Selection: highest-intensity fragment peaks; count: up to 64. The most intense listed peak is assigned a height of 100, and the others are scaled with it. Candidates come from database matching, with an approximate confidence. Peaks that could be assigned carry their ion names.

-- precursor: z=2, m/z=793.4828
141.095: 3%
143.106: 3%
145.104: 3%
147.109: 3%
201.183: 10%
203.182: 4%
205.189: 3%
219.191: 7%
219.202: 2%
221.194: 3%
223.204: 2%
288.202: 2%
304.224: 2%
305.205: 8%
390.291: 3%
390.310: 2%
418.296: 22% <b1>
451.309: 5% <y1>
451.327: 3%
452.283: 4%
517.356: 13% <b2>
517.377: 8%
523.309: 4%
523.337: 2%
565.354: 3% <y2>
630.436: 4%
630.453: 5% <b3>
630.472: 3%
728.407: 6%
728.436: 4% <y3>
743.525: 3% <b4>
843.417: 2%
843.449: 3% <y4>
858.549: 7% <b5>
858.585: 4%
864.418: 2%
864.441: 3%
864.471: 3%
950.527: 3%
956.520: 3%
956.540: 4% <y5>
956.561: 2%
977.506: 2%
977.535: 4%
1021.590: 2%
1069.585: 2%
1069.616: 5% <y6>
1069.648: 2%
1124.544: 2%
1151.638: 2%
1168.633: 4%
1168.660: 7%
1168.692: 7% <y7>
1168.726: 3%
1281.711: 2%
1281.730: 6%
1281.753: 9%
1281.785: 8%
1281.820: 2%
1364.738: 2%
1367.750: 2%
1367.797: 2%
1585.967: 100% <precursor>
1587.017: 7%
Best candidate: (itraq8)-IVILDYNK(itraq8)
Chance of being right: 99%
Other contenders: nothing close
Elemental formula: C60[13C]14H124N16[15N]2O19; Monoisotopic mass: 1584.9701 Da; Explained intensity: 50%; Backbone bonds with an ion: 7 of 7; From protein: Splicing factor 3B subunit (Ahy_A09g041801, A0A445BDU9); Taxon: Arachis hypogaea; Stretches of unproven order: none

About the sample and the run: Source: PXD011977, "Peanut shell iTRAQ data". Source species: Arachis hypogaea. The peptides result from digestion with trypsin. Instrument = TripleTOF 5600.